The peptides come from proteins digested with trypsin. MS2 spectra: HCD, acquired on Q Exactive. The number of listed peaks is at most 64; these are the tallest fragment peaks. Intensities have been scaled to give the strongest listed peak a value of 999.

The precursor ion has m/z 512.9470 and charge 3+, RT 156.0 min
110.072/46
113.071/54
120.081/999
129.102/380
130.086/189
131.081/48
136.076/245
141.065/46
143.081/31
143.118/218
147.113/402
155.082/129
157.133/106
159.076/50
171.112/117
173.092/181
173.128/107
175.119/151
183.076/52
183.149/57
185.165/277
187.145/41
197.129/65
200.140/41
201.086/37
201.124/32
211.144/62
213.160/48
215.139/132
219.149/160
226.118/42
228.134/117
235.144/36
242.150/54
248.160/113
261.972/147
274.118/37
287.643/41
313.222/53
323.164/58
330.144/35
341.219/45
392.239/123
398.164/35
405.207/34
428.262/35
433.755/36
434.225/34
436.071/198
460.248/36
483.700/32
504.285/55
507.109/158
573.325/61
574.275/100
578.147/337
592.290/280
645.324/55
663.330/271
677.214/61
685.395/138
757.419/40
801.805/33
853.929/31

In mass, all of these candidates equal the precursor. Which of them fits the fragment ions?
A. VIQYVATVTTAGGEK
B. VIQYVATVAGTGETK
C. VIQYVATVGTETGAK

B, sequence VIQYVATVAGTGETK.

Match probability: 0.99
Identified fragments:
129.102 → y1-H2O
130.086 → y1-NH3
136.076 → imm(Y)
147.113 → y1
185.165 → a2
213.160 → b2
228.134 → VAG internal
248.160 → y2
287.643 → y6-H2O++
313.222 → a3
323.164 → y7-H2O++
341.219 → b3
434.225 → y4
504.285 → b4
574.275 → y6-H2O
592.290 → y6
645.324 → y7-H2O
663.330 → y7
757.419 → b7-H2O